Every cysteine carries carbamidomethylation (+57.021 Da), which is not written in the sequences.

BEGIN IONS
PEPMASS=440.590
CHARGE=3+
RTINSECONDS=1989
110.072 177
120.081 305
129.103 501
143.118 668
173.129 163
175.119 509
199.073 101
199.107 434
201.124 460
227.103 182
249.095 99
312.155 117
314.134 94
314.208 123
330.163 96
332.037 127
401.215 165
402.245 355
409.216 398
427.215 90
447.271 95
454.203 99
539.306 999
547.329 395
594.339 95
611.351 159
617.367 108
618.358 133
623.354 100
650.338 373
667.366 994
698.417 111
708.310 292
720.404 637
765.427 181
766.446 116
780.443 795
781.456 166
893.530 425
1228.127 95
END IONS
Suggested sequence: PESLLLQHNLR
Reliability: fairly high
Other candidates: nothing close
Modified residues: none
Theoretical neutral mass: 1318.7357 Da
Explained intensity: 63%
Bond coverage: 8 of 10
Species: Homo sapiens
Residues the ladder does not order: P1-E2, N9-L10
Interpreted peaks: 110.07 is imm H, 173.13 is int. SL-CO, 175.12 is y1, 199.11 is a2, 201.12 is int. SL, 227.10 is b2, 314.13 is b3, 314.21 is int. SLL, 402.25 is y3, 409.22 is b4-H2O, 427.22 is b4, 447.27 is y7^2, 539.31 is y4, 547.33 is y9^2, 650.34 is y5-NH3, 667.37 is y5, 780.44 is y6, 781.46 is b7, 893.53 is y7

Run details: Species: Homo sapiens. Fragmentation = HCD.